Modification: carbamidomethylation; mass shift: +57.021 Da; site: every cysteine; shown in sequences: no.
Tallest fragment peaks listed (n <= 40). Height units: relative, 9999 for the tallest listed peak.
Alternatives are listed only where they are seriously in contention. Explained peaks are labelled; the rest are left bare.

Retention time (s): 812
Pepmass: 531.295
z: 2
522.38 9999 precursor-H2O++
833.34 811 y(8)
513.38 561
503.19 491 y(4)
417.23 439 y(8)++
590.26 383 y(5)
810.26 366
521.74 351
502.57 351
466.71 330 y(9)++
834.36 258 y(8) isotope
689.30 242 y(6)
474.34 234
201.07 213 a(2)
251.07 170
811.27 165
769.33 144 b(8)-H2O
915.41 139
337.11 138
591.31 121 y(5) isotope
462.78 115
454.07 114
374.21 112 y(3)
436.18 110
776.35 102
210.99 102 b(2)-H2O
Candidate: EVGSVSEVKK (99%)
PTMs: none; Calculated mass: 1060.5764 Da; Intensity explained: 82%; Termini: one end was not made by the enzyme; Order not shown by the fragments: G3-S4, V8-K10

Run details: Sample conditions: run type: standard; material: synthetic tryptic peptide pool. Spectra from Orbitrap Fusion ETD, fragmentation method CID. Fragment m/z values are accurate only to about 0.5. The peptides are synthetic standards.